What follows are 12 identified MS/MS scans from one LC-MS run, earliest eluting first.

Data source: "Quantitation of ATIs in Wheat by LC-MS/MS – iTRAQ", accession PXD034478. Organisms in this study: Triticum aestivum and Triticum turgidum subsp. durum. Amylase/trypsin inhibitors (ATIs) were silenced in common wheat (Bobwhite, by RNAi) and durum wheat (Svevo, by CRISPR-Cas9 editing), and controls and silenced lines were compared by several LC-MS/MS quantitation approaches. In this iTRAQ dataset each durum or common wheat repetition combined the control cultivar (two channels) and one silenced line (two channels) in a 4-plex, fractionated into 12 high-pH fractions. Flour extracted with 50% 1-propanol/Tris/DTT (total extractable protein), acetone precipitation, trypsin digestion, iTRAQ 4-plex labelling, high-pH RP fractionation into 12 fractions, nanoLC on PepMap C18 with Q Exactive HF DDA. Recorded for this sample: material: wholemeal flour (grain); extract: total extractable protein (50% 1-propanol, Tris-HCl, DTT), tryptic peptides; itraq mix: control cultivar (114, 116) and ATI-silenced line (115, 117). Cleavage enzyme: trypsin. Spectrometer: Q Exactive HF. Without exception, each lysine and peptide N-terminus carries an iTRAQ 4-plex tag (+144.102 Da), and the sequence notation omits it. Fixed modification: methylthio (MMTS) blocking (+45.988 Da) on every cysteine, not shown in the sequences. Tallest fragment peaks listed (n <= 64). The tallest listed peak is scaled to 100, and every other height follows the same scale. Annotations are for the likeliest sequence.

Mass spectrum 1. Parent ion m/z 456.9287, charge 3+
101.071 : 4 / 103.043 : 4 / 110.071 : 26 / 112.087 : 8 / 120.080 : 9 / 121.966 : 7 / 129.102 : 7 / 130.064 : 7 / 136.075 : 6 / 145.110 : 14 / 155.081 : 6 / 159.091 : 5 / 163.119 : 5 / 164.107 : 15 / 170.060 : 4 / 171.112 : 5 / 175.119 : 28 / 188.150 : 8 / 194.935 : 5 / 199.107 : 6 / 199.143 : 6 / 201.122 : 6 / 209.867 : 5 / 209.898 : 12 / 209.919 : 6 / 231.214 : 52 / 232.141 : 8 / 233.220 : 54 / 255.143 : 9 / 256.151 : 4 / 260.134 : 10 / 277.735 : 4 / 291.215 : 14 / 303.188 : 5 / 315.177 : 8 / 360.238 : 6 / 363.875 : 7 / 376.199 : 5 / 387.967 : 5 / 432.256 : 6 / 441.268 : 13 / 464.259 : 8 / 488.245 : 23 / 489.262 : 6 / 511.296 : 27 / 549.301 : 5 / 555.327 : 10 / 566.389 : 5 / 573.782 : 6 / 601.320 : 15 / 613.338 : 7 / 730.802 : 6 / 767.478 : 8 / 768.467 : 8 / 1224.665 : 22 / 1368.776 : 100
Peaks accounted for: 175.119 [y1], 511.296 [y5], 256.151 [y5(2+)], 441.268 [y8(2+)], 555.327 [y10(2+)], 260.134 [b1], 488.245 [b3], 601.320 [b4], 549.301 [b9(2+)], 255.143 [y2-NH3], 432.256 [y8-H2O(2+)], 232.141 [a1], 112.087 [immonium R-NH3], 145.110 [intact tag]
Possible sequences: {"DLDLTRPAAPR": 0.99}
Matched intensity: 26% | Precursor neutral mass: 1367.764 Da | Residues the ladder does not order: L2-D3, T5-R6, P7-A9

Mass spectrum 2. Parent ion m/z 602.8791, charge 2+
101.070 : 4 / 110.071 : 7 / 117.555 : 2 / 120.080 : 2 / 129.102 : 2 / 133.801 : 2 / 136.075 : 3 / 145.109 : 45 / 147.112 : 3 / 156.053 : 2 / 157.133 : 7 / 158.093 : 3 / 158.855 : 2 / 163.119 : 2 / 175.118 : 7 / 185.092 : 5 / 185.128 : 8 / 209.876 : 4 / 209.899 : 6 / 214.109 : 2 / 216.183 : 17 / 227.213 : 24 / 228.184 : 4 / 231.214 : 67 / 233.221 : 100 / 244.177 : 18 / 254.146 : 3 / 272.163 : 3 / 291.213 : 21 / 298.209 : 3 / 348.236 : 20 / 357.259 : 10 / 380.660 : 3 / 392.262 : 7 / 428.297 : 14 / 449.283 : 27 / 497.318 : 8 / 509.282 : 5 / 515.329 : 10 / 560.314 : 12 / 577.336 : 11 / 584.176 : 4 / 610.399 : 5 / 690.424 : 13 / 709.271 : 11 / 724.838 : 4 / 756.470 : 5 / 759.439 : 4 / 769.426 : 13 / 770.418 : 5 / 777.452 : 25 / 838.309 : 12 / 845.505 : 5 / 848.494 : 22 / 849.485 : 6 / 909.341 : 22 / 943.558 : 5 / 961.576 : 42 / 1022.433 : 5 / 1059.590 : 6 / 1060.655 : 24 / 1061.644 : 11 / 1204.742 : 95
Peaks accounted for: 291.213 [y1], 348.236 [y2], 449.283 [y3], 577.336 [y4], 690.424 [y5], 777.452 [y6], 848.494 [y7], 961.576 [y8], 244.177 [b1], 357.259 [b2], 428.297 [b3], 515.329 [b4], 756.470 [b6], 560.314 [y4-NH3], 759.439 [y6-H2O], 943.558 [y8-H2O], 497.318 [b4-H2O], 610.399 [b5-H2O], 216.183 [a1], 1204.742 [p], 101.070 [immonium Q], 145.109 [intact tag]
Possible sequences: {"VLASLQTGK": 0.99}
Matched intensity: 51% | Precursor neutral mass: 1203.744 Da | Residues the ladder does not order: none

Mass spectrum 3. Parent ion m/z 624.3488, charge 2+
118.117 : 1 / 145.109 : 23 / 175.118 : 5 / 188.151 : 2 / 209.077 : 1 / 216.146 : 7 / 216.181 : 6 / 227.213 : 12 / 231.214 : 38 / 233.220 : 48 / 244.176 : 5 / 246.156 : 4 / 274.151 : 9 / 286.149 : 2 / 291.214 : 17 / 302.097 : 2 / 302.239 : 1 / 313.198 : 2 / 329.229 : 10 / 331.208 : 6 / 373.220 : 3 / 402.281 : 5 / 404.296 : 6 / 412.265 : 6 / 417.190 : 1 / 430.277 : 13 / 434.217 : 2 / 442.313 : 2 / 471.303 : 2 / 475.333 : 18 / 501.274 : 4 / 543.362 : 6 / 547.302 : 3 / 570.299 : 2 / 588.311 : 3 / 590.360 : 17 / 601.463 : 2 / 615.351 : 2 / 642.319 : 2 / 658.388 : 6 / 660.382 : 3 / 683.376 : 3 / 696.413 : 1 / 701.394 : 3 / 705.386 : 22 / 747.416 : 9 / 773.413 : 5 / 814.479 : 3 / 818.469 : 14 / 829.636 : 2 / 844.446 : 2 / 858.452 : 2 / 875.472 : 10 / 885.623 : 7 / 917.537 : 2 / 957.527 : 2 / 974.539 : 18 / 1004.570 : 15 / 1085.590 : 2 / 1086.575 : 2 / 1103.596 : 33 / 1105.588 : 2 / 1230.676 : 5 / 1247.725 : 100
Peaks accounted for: 175.118 [y1], 434.217 [y3], 547.302 [y4], 660.382 [y5], 747.416 [y6], 875.472 [y7], 974.539 [y8], 274.151 [b1], 373.220 [b2], 501.274 [b3], 588.311 [b4], 701.394 [b5], 814.479 [b6], 286.149 [y2-NH3], 417.190 [y3-NH3], 858.452 [y7-NH3], 957.527 [y8-NH3], 570.299 [b4-H2O], 683.376 [b5-H2O], 246.156 [a1], 615.351 [p-H2O(2+)], 145.109 [intact tag]
Possible sequences: {"EVQSILMQR": 0.99}
Matched intensity: 20% | Precursor neutral mass: 1246.683 Da | Residues the ladder does not order: M7-Q8

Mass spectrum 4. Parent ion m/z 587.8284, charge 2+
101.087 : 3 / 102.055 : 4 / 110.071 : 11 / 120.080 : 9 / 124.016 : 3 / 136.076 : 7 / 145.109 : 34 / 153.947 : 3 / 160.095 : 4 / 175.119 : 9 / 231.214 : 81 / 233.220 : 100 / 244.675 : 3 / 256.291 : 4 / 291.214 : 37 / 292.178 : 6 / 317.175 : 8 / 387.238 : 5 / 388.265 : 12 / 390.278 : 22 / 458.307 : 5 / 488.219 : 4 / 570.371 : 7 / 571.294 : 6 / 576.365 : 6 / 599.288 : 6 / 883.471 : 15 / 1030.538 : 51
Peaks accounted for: 291.214 [y1], 390.278 [y2], 576.365 [y3], 883.471 [y6], 292.178 [b1], 599.288 [b4], 571.294 [a4], 120.080 [immonium F], 136.076 [immonium Y], 145.109 [intact tag]
Possible sequences: {"FGSYWVK": 0.95}
Matched intensity: 32% | Precursor neutral mass: 1173.642 Da | Residues the ladder does not order: G2-Y4

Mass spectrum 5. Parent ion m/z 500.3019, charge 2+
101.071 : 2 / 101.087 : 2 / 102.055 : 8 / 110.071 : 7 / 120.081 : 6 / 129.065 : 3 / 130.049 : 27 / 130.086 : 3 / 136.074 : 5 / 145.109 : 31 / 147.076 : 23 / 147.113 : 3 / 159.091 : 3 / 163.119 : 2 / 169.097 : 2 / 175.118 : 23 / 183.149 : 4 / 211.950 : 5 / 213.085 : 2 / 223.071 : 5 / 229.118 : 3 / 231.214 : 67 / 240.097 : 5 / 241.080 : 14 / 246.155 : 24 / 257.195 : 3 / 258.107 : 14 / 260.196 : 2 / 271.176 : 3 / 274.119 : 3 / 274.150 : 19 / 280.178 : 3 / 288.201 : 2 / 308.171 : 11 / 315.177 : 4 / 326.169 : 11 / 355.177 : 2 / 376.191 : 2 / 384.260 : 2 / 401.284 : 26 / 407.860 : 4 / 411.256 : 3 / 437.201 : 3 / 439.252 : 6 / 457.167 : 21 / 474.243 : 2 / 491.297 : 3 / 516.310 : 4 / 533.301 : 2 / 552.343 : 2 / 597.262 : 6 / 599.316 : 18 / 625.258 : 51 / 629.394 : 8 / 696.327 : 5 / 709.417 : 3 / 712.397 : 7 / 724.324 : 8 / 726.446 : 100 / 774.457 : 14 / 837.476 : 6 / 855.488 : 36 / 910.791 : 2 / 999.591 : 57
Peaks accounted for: 175.118 [y1], 288.201 [y2], 401.284 [y3], 516.310 [y4], 629.394 [y5], 726.446 [y6], 274.150 [b1], 599.316 [b4], 712.397 [b5], 271.176 [y2-NH3], 384.260 [y3-NH3], 709.417 [y6-NH3], 246.155 [a1], 491.297 [p-H2O(2+)], 999.591 [p], 326.169 [internal-PLD], 439.252 [internal-PLDL], 102.055 [immonium E], 145.109 [intact tag]
Possible sequences: {"EPLDLIR": 0.95}
Matched intensity: 47% | Precursor neutral mass: 998.589 Da | Residues the ladder does not order: none

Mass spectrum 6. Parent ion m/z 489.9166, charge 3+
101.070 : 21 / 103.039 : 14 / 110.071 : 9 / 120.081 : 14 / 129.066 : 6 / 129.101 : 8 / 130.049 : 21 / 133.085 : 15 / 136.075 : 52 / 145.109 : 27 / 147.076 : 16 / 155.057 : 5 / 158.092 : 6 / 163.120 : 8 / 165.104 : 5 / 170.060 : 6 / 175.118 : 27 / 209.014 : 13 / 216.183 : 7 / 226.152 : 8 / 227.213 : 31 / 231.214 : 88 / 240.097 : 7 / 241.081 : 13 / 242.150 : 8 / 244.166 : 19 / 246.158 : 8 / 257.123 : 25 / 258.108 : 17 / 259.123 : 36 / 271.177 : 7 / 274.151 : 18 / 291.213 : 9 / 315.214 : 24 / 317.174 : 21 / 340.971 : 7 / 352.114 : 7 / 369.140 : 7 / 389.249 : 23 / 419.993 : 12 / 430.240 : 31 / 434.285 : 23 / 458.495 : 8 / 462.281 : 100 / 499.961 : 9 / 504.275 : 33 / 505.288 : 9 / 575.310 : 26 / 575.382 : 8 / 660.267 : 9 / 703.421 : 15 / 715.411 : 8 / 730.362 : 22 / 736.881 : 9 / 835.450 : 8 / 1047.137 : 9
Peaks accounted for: 175.118 [y1], 389.249 [y3], 504.275 [y4], 575.310 [y5], 274.151 [b1], 430.240 [b3], 730.362 [b5], 158.092 [y1-NH3], 271.177 [y2-NH3], 246.158 [a1], 136.075 [immonium Y], 145.109 [intact tag]
Possible sequences: {"EVGWNYADTIR": 0.99}
Matched intensity: 28% | Precursor neutral mass: 1466.728 Da | Residues the ladder does not order: V2-G3, W4-N5, T9-I10

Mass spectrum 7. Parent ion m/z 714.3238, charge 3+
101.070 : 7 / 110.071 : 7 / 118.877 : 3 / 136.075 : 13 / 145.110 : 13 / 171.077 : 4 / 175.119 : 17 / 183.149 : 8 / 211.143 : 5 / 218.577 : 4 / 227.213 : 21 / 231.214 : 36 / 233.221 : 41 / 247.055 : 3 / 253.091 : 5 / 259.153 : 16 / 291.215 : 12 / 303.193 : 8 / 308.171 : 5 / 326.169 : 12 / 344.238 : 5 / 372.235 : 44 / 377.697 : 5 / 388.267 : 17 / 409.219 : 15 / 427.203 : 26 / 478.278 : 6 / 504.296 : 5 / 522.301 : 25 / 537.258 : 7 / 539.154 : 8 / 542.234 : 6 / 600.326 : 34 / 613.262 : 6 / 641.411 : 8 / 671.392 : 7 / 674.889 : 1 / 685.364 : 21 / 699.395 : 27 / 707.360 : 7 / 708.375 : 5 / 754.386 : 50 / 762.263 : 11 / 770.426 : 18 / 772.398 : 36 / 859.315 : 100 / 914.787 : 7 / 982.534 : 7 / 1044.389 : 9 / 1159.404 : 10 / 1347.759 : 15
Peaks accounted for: 175.119 [y1], 427.203 [y3], 542.234 [y4], 613.262 [y5], 762.263 [y6], 859.315 [y7], 1044.389 [y9], 308.171 [b1], 409.219 [b2], 522.301 [b3], 685.364 [b4], 772.398 [b5], 982.534 [b7], 504.296 [b3-H2O], 754.386 [b5-H2O], 183.149 [internal-PL-CO], 211.143 [internal-PL], 247.055 [internal-PC], 253.091 [internal-DH], 326.169 [internal-PLD], 101.070 [immonium Q], 110.071 [immonium H], 136.075 [immonium Y], 145.110 [intact tag]
Possible sequences: {"YTIYSPLDGQPCADHDR": 0.99}
Matched intensity: 52% | Precursor neutral mass: 2139.950 Da | Residues the ladder does not order: P6-L7, G9-Q10, H15-D16

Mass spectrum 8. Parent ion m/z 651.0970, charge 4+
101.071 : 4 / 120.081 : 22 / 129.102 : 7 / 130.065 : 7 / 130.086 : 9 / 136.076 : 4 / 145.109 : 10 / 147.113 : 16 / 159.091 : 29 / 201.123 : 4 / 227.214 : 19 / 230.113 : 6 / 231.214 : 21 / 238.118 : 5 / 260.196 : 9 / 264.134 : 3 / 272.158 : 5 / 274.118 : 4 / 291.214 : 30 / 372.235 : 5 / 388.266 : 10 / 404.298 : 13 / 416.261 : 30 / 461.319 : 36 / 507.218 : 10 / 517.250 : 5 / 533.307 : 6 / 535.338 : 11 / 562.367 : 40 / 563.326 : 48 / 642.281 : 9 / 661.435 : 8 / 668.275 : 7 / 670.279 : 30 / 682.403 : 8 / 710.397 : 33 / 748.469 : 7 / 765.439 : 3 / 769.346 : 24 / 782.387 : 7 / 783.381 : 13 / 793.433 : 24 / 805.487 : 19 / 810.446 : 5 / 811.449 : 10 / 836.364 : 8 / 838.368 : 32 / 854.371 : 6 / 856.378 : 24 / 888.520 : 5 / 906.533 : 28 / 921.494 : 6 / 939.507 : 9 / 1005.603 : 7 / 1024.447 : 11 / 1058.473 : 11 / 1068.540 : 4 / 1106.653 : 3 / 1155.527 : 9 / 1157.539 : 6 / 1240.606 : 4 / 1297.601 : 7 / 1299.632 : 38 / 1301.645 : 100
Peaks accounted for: 291.214 [y1], 404.298 [y2], 461.319 [y3], 562.367 [y4], 661.435 [y5], 748.469 [y6], 805.487 [y7], 906.533 [y8], 1005.603 [y9], 1106.653 [y10], 416.261 [b3], 563.326 [b4], 710.397 [b5], 811.449 [b6], 939.507 [b7], 1068.540 [b8], 888.520 [y8-H2O], 793.433 [b6-H2O], 921.494 [b7-H2O], 388.266 [a3], 535.338 [a4], 682.403 [a5], 201.123 [internal-TV], 230.113 [internal-TQ], 272.158 [internal-TGL], 101.071 [immonium Q], 120.081 [immonium F], 145.109 [intact tag]
Possible sequences: {"GTIFFTQEGDGPTTVTGSVTGLK": 0.99}
Matched intensity: 46% | Precursor neutral mass: 2600.359 Da | Residues the ladder does not order: G1-I3, G9-T13

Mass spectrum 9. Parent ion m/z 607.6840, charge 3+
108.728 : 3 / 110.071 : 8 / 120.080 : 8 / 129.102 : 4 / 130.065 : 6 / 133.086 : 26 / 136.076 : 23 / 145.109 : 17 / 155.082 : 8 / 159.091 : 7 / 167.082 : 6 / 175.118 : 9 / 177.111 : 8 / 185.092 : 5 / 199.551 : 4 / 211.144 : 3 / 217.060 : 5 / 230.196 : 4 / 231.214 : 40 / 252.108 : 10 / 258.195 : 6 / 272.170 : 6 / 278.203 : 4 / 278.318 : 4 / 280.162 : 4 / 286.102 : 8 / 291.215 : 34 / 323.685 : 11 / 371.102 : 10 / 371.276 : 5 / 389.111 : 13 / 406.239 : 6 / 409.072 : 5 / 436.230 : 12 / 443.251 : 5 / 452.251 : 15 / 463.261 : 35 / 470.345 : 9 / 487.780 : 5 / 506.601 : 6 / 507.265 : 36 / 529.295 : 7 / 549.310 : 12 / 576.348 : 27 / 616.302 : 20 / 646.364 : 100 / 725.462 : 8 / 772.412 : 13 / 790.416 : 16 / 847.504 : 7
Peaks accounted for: 291.215 [y1], 406.239 [y2], 463.261 [y3], 576.348 [y4], 847.504 [y7], 436.230 [b3], 507.265 [b4], 790.416 [b7], 280.162 [y4-NH3(2+)], 772.412 [b7-H2O], 136.076 [immonium Y], 145.109 [intact tag]
Possible sequences: {"GAYAVPSLATAVLGDK": 0.99}
Matched intensity: 35% | Precursor neutral mass: 1820.030 Da | Residues the ladder does not order: G1-Y3, V5-S7, L8-A9, T10-V12

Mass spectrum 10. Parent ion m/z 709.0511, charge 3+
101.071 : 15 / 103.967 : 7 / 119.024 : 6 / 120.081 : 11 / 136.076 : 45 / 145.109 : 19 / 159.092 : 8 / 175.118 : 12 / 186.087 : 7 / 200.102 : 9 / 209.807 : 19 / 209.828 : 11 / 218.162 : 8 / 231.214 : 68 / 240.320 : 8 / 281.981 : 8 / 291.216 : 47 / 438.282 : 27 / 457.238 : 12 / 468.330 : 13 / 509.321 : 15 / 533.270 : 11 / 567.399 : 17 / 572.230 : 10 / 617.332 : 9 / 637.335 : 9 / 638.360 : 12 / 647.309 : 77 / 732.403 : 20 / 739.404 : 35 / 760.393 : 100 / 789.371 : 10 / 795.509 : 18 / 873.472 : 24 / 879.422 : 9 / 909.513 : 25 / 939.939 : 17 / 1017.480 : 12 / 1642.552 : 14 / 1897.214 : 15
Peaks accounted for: 291.216 [y1], 438.282 [y2], 509.321 [y3], 638.360 [y4], 739.404 [y5], 909.513 [y7], 533.270 [b4], 647.309 [b5], 760.393 [b6], 873.472 [b7], 732.403 [a6], 186.087 [internal-QG], 200.102 [internal-AQ], 101.071 [immonium Q], 120.081 [immonium F], 145.109 [intact tag]
Possible sequences: {"SATENILGSAQGLTEAFK": 0.99}
Matched intensity: 55% | Precursor neutral mass: 2124.131 Da | Residues the ladder does not order: S1-E4, G8-Q11, G12-L13

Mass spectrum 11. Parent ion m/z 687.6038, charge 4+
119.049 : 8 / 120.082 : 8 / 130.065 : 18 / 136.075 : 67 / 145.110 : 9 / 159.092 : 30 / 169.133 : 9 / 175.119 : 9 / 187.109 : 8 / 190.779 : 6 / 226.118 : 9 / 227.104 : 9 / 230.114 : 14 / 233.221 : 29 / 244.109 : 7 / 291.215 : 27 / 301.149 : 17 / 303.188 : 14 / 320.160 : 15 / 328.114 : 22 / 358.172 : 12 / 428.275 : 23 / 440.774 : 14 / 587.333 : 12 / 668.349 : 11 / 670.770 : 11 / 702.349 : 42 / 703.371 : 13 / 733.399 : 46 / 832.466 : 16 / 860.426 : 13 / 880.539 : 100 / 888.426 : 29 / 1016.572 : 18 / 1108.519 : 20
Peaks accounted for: 291.215 [y1], 428.275 [y2], 880.539 [y6], 440.774 [y6(2+)], 702.349 [b6], 888.426 [b7], 1108.519 [b9], 227.104 [internal-PE], 320.160 [internal-GYV], 328.114 [internal-PDD], 136.075 [immonium Y], 159.092 [immonium W], 145.110 [intact tag]
Possible sequences: {"GEVTGNWYGYVAPDDVPELLHK": 0.90}
Matched intensity: 57% | Precursor neutral mass: 2746.386 Da | Residues the ladder does not order: G1-N6, Y8-G9, Y10-V16, P17-L20

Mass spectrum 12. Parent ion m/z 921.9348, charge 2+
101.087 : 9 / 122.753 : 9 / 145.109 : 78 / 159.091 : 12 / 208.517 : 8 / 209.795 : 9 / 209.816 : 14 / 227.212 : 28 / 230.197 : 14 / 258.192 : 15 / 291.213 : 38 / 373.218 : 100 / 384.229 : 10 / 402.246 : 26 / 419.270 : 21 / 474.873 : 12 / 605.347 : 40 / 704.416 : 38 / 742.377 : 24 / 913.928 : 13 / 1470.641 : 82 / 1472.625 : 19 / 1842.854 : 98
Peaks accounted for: 291.213 [y1], 419.270 [y2], 605.347 [y3], 704.416 [y4], 1470.641 [y11], 258.192 [b1], 373.218 [b2], 742.377 [b6], 402.246 [y2-NH3], 230.197 [a1], 1842.854 [p], 159.091 [immonium W], 145.109 [intact tag]
Possible sequences: {"IDPSNACCVVWQK": 0.99}
Matched intensity: 82% | Precursor neutral mass: 1841.855 Da | Residues the ladder does not order: P3-A6, C7-V9